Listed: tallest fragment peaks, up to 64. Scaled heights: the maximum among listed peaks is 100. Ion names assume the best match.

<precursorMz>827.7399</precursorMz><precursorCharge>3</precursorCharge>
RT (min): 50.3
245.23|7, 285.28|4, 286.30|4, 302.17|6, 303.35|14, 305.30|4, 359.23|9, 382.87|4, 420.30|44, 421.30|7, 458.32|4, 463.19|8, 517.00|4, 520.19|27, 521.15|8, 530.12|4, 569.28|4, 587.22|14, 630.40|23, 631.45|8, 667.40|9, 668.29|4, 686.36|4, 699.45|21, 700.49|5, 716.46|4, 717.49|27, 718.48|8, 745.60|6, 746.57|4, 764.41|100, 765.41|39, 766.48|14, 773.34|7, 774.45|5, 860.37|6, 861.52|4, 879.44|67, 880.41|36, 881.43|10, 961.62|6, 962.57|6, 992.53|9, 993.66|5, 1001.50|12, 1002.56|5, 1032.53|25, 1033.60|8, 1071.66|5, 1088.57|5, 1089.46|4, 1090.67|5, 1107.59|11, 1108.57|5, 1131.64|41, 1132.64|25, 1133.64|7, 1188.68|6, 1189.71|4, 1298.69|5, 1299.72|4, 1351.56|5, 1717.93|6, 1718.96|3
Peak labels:
- y2 +QR, 303.35
- y3 +C[Carbamidomethyl], 463.19
- y4 +G, 520.19
- y5 +F, 667.40
- y6 +P, 764.41
- y6++, 382.87
- y7 +D, 879.44
- y8 +L, 992.53
- y9 +D, 1107.59
- b1 +[iTRAQ8plex]-D, 420.30
- b3 +PL, 630.40
- b4 +S, 717.49
- b4++, 359.23
- b6 +PF, 961.62
- b7 +A, 1032.53
- b8 +V, 1131.64
- b9 +G, 1188.68
- b12++ +GED, 745.60
- b14 +LD, 1717.93
- y2-H2O, 285.28
- y2-NH3, 286.30
- y13-H2O++, 716.46
- b4-H2O, 699.45
- b1 M+1, 421.30
- y4 M+1, 521.15
- b3 M+1, 631.45
- y5 M+1, 668.29
- b4-H2O M+1, 700.49
- b4 M+1, 718.48
- y6 M+1, 765.41
- y7 M+1, 880.41
- y8 M+1, 993.66
- b7 M+1, 1033.60
- y9 M+1, 1108.57
- b8 M+1, 1132.64
- b9 M+1, 1189.71
- b14 M+1, 1718.96
Candidate: [iTRAQ8plex]-DPLSPFAVGGEDLDPFGC[Carbamidomethyl]QR
Estimated probability: 99%
Molecular formula: C102[13C]7H165N28[15N]O35S
Theoretical neutral mass: 2480.1949 Da
Explained intensity: 80%
Bonds covered: 15 of 19
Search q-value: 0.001
Measured neutral mass: 2480.198 Da
Order taken from the database: P2-L3, P5-F6, G10-E11, Q19-R20

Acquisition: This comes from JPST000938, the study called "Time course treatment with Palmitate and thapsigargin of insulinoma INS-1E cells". The sample is from Rattus rattus. Sample details: material: INS-1E insulinoma cells; strain: INS-1E. Protease: trypsin. Instrument = LTQ Orbitrap Velos; fragmentation = CID. Fragment m/z values are accurate only to about 0.5.